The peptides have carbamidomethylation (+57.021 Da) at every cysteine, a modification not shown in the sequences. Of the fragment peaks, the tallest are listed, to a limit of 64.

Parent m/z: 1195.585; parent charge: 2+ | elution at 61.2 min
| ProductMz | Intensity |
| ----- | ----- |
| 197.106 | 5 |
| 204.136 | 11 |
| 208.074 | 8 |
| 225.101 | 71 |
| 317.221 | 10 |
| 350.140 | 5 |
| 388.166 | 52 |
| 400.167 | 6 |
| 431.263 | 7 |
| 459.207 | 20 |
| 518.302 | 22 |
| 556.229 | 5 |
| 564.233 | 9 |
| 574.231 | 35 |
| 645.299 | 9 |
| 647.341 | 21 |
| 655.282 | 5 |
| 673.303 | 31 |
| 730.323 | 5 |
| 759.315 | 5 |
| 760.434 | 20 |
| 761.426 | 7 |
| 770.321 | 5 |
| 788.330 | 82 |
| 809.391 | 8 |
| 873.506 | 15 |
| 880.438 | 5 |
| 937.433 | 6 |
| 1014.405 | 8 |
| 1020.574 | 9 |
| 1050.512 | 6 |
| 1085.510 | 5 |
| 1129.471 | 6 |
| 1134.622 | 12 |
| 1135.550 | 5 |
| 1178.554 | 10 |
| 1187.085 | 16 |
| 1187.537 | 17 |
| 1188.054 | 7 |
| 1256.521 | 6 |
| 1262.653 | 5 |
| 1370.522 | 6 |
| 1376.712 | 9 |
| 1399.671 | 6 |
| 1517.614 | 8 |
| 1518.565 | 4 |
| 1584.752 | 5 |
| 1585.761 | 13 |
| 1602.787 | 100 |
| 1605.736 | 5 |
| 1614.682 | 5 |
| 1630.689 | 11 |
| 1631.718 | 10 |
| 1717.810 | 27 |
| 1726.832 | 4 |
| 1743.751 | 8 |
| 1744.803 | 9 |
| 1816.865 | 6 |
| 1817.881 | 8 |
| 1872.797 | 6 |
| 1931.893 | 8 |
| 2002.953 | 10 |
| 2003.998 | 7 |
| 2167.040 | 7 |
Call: SHYADVDPENQNFLLESNLGK [99%]
Modified residues: none
Chemical formula: C104H156N28O37
Calculated mass: 2389.1186 Da
Intensity explained: 75%
Bonds covered: 17 of 20
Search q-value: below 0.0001
Source protein: Sodium-coupled neutral amino acid symporter 2 (SLC38A2, Q96QD8)
Location: 39-59
Organism: Homo sapiens
Measured neutral mass: 2389.155 Da
Assignments: 197.106: a2; 204.136: y2; 225.101: b2; 317.221: y3; 388.166: b3; 431.263: y4; 459.207: b4; 518.302: y5; 556.229: b10-NH3++; 574.231: b5; 645.299: a6; 647.341: y6; 655.282: b6-H2O; 673.303: b6; 730.323: PENQNF internal; 759.315: b13++; 760.434: y7; 770.321: b7-H2O; 788.330: b7; 873.506: y8; 1014.405: b9; 1020.574: y9; 1085.510: b19-NH3++; 1134.622: y10; 1256.521: b11; 1262.653: y11; 1376.712: y12; 1517.614: b13; 1585.761: y14-NH3; 1602.787: y14; 1630.689: b14; 1717.810: y15; 2002.953: y18

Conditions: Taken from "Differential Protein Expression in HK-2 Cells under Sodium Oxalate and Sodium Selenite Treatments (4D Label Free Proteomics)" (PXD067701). Sample origin: Homo sapiens. The sample: strain: HK-2; material: cells. Peptides were produced with trypsin as the protease. Measured on Q Exactive (HCD).